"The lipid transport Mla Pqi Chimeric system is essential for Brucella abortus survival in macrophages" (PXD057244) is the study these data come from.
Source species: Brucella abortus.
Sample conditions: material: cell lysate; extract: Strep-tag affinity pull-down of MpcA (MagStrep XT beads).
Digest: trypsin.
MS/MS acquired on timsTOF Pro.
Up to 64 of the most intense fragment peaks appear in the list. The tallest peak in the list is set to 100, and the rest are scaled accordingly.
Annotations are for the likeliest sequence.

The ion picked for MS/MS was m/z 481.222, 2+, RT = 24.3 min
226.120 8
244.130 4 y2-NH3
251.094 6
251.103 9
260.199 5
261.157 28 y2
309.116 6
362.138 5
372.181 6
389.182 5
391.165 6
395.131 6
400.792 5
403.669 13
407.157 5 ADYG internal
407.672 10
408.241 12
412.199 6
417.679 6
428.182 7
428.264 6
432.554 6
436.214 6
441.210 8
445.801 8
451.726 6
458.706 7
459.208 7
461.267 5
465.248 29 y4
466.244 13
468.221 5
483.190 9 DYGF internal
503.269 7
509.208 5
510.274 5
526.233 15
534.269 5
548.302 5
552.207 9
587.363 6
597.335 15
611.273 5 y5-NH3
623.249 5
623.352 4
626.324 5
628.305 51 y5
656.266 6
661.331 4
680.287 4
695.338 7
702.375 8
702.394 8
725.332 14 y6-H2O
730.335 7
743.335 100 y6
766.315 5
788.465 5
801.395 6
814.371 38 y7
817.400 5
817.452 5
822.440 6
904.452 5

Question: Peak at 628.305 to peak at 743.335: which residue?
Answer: It works out to 115.030, which fits aspartate (D) (residue mass 115.027).

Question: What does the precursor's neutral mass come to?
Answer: Mass (neutral) 960.429 Da, computed as (m/z − 1.00728) × 2.

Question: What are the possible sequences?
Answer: FADYGFNK
Reliability: 99%